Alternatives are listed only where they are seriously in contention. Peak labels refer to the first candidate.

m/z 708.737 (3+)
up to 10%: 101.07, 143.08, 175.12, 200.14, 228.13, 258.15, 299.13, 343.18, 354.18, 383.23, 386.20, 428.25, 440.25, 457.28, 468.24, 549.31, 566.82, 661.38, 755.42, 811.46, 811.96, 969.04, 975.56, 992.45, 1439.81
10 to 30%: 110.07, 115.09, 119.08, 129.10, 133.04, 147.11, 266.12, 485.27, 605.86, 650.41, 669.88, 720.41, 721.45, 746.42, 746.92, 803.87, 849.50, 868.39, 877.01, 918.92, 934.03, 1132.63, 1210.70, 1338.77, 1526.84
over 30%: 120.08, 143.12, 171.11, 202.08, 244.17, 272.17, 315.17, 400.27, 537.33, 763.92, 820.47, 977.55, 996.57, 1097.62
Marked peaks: [(175.12, "y1+ +R"), (272.17, "y2+ +P"), (400.27, "y3+ +K"), (537.33, "y4+ +H"), (650.41, "y5+ +I"), (721.45, "y6+ +A"), (849.50, "y7+ +Q"), (996.57, "y8+ +F"), (1097.62, "y9+ +T"), (549.31, "y9++"), (1210.70, "y10+ +L"), (605.86, "y10++"), (1338.77, "y11+ +Q"), (669.88, "y11++"), (1439.81, "y12+ +T"), (720.41, "y12++"), (1526.84, "y13+ +S"), (763.92, "y13++"), (820.47, "y14++ +L"), (877.01, "y15++ +L"), (934.03, "y16++ +N"), (977.55, "y17++ +S"), (171.11, "b2+ +AV"), (258.15, "b3+ +S"), (485.27, "b5+ +NL"), (661.38, "y11-NH3++"), (811.46, "y14-H2O++"), (811.96, "y14-NH3++"), (969.04, "y17-NH3++"), (354.18, "b4-H2O+"), (468.24, "b5-NH3+"), (143.12, "a2+"), (457.28, "a5+"), (200.14, "int NL-CO"), (202.08, "int SN"), (228.13, "int NL"), (315.17, "int SNL"), (428.25, "int SNLL"), (101.07, "Q immonium"), (110.07, "H immonium"), (120.08, "F immonium")]
Best hit: AVSNLLSTQLTFQAIHKPR (99%)
Modified residues: none | Elemental formula: C95H158N28O27 | Matched intensity: 77% | Bond coverage: 17 of 18 | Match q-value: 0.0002 | Protein: cGMP-inhibited 3',5'-cyclic phosphodiesterase 3A (PDE3A, Q14432) | Location: 376-394 | Taxon: Homo sapiens | Order not fixed by the main ion series: A1-V2

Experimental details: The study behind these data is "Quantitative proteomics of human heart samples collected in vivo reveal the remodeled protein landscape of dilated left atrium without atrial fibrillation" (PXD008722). Species sampled: Homo sapiens. Digestion: trypsin. MS2 spectra: HCD, acquired on Q Exactive.